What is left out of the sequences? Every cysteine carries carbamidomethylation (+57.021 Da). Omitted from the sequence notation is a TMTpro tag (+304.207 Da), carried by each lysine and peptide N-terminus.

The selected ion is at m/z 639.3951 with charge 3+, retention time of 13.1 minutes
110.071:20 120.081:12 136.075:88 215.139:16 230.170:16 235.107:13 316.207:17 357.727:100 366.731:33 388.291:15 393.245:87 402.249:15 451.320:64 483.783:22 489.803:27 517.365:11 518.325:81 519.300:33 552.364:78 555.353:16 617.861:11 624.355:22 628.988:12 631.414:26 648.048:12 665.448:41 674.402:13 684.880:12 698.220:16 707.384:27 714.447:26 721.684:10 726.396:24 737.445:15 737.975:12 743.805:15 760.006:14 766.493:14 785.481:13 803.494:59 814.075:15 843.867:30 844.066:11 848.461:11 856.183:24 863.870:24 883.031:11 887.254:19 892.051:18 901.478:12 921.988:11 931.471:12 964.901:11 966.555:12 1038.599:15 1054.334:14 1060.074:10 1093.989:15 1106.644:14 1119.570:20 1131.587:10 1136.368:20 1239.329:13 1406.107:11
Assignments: 451.320 [y1]; 552.364 [y2]; 665.448 [y3]; 766.493 [y4]; 518.325 [b3]; 631.414 [b4]; 803.494 [b6]; 966.555 [b7]; 714.447 [b5-H2O]; 785.481 [b6-H2O]; 136.075 [imm(Y)]
Matches:
  AAAITAYALTLTK (secure, 99%)
Mods: only the fixed ones
Formula: C76[13C]14H152N16[15N]4O24
Backbone bonds with an ion: 8 of 12
Peptide ends: one end was not made by the enzyme
Stretches of unproven order: A1-A3, T5-A6, A8-L9

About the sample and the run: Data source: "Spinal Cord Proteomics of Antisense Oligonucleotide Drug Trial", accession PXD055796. In terms of species, the sample is from Homo sapiens. Recorded for this sample: run type: fraction series; material: spinal cord tissue; extract: high-pH reversed-phase peptide fraction; fraction: 43. Digested with trypsin. Measured on Orbitrap Astral (HCD).